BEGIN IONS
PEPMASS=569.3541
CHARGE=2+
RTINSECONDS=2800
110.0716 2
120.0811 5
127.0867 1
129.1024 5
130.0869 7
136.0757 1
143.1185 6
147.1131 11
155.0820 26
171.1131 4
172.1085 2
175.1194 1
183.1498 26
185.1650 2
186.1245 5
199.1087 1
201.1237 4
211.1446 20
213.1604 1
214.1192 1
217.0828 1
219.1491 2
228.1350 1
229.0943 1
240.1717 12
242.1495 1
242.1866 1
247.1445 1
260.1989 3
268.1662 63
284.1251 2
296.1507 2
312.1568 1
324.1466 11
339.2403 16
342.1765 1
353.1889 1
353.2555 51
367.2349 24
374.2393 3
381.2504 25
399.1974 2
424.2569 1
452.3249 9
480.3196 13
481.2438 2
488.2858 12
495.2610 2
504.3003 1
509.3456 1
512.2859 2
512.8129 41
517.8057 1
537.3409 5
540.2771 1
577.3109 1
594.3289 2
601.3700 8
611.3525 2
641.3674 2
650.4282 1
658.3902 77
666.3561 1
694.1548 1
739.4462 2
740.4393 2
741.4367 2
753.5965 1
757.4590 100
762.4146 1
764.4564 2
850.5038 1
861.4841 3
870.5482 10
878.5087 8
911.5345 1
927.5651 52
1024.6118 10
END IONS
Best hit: LPGIVGLNNIK - 99%
Mods: none | Mass error: +1.7 ppm | Intensity explained: 88% | Backbone bonds with an ion: 10 of 10 | Protein match: Ubiquitin carboxyl-terminal hydrolase 39 (USP39, Q53GS9) | Species: Homo sapiens
Fragment ions: {"int PG-CO": 127.0867, "y1-H2O": 129.1024, "y1-NH3": 130.0869, "int GI-CO": 143.1185, "y1": 147.1131, "int PG": 155.0820, "int GI": 171.1131, "a2": 183.1498, "int IV-CO": 185.1650, "b2": 211.1446, "int IV": 213.1604, "int LN": 228.1350, "int NN": 229.0943, "a3": 240.1717, "y2-H2O": 242.1866, "y2": 260.1989, "b3": 268.1662, "int LNN": 342.1765, "a4": 353.2555, "int PGIV": 367.2349, "y3": 374.2393, "b4": 381.2504, "int GLNN": 399.1974, "int PGIVG": 424.2569, "a5": 452.3249, "b5": 480.3196, "y4": 488.2858, "y10-NH3^2+": 504.3003, "a6": 509.3456, "y10^2+": 512.8129, "b6": 537.3409, "y5": 601.3700, "y6-NH3": 641.3674, "b7": 650.4282, "y6": 658.3902, "y7-NH3": 740.4393, "y7": 757.4590, "b9-NH3": 861.4841, "y8": 870.5482, "b9": 878.5087, "y9": 927.5651, "y10": 1024.6118}

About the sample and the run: The sample analysed here came from Homo sapiens. The fragments were produced by HCD.